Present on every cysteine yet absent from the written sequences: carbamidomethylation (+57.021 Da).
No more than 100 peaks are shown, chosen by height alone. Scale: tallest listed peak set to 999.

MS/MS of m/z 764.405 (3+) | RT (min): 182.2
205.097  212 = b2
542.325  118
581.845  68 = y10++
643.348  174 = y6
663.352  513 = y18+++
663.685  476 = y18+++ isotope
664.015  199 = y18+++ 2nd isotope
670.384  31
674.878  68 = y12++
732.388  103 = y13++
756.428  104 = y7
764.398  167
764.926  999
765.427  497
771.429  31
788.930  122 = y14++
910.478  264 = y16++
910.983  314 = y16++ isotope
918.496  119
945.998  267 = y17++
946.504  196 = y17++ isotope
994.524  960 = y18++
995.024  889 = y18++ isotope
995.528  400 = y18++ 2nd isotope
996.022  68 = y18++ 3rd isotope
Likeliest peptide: FGVPAGWLDADRHILPVNGTR (confident)
Chemical formula: C104H159N31O28 | Intensity explained: 73% | Backbone bonds with an ion: 10 of 20 | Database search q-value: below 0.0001 | Precursor neutral mass: 2290.193 Da

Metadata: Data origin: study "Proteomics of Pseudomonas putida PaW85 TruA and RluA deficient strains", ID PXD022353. The analysed material came from Pseudomonas putida KT2440. The digesting enzyme was trypsin. The peptides were measured on LTQ Orbitrap XL.